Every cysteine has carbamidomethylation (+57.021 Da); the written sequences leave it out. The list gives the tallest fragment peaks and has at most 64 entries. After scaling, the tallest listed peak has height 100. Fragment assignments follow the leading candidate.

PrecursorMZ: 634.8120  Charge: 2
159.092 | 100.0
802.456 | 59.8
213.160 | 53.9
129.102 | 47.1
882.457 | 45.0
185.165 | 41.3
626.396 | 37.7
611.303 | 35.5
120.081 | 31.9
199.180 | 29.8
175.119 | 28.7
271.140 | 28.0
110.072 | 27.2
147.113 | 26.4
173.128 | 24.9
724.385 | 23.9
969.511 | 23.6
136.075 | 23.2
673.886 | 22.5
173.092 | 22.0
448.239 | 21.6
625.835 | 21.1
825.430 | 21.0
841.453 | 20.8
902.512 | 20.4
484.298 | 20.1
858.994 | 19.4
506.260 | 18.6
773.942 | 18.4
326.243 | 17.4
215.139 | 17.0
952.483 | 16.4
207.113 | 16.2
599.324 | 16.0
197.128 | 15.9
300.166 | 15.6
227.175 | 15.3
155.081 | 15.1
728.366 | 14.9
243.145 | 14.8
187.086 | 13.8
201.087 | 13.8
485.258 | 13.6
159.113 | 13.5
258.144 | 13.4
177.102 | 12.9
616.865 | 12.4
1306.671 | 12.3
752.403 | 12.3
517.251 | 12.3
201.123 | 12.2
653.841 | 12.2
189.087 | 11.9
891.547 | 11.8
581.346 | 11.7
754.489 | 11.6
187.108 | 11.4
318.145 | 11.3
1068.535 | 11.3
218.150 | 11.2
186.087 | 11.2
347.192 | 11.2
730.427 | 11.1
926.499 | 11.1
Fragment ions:
mz,ion
159.09,W immonium
129.10,y1-H2O
882.46,y8
611.30,y5
147.11,y1
724.39,y6
136.08,Y immonium
173.09,a2
448.24,y4
825.43,y7
201.09,b2
258.14,y2-H2O
1068.54,y9
347.19,y3
Best hit: EAWGTIYTAEK [very high, 99%]
Modifications: none
Formula: C58H85N13O19
Error: +0.8 ppm
Explained intensity: 30%
Bond coverage: 8 of 10
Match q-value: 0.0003
Species: Phaffia rhodozyma
Observed mass: 1267.609 Da
Residues whose order the peaks leave open: E1-A2, A9-E10

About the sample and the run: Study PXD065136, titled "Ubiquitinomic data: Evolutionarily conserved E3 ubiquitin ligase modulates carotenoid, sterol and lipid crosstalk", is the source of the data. Source organism: Phaffia rhodozyma. Sample conditions: strain: CBS 6938; genotype: wild type; material: cells; time: 12 h culture; extract: K-ε-GG ubiquitin remnant peptide enrichment. The protease here was trypsin. Tandem mass spectra were obtained on Q Exactive HF-X by means of HCD fragmentation.